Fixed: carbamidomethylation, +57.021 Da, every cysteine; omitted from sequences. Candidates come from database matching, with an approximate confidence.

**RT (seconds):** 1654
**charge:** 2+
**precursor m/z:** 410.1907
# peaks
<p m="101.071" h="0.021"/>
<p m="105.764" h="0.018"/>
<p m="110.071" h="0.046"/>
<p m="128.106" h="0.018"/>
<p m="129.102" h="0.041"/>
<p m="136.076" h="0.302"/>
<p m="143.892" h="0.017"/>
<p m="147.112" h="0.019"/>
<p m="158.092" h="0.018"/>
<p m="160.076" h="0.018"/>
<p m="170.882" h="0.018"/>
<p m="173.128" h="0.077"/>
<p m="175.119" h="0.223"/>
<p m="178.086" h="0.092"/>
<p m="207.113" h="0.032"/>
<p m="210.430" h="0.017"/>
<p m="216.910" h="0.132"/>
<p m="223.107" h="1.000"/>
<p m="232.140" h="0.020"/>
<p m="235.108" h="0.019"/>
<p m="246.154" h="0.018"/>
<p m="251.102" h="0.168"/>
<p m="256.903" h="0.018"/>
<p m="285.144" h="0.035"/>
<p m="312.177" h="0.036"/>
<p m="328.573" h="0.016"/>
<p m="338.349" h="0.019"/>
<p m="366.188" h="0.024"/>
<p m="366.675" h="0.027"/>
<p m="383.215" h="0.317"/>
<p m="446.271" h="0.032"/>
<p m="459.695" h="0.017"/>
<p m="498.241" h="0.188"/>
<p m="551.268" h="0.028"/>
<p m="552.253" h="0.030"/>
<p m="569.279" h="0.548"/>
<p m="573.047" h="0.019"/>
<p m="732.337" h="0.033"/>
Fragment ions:
110.071  H immonium
136.076  Y immonium
158.092  y1-NH3
175.119  y1
207.113  internal-YA-CO
223.107  a2
235.108  internal-YA
251.102  b2
285.144  y5++
312.177  y2
366.188  y3-NH3
366.675  y6++
383.215  y3
498.241  y4
551.268  y5-H2O
552.253  y5-NH3
569.279  y5
732.337  y6
Call: SYADAHR (prob. 0.99)
PTMs: none
Calculated monoisotopic mass: 818.3671 Da
Mass error: -0.3 ppm
Backbone bonds with an ion: 6 of 6
Measured neutral mass: 818.367 Da
Specificity: one end was not made by the enzyme

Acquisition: Digestion: trypsin. Mass spectrometer: Q Exactive. Fragmentation method: HCD.